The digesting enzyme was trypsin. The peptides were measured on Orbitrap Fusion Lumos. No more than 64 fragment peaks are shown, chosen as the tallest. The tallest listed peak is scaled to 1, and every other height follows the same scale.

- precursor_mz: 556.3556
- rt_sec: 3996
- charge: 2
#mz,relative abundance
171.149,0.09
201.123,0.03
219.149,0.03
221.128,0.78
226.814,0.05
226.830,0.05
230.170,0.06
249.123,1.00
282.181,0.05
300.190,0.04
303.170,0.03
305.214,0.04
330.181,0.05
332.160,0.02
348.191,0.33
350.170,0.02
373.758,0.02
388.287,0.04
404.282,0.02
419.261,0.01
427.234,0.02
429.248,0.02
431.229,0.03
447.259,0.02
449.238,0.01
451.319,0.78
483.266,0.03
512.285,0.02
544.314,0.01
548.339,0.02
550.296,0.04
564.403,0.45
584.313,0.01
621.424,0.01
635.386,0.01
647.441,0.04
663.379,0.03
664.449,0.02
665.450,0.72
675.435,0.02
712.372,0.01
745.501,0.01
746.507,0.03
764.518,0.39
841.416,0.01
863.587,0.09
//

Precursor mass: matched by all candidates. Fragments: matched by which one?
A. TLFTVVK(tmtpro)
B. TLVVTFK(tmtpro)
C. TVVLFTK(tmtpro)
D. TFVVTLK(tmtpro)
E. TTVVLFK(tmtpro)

TFVVTLK(tmtpro), choice D. Matched fragment ions of the b and y series: 1 for A, 1 for B, 3 for C, 8 for D and 1 for E.

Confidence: firm, 98%
Ion assignments: {"451.319": "y1", "564.403": "y2", "665.450": "y3", "764.518": "y4", "863.587": "y5", "249.123": "b2", "348.191": "b3", "447.259": "b4", "647.441": "y3-H2O", "746.507": "y4-H2O", "373.758": "y4-H2O++", "330.181": "b3-H2O", "429.248": "b4-H2O", "221.128": "a2", "419.261": "a4", "201.123": "int VT", "282.181": "int VVT-H2O", "300.190": "int VVT", "305.214": "tag ion"}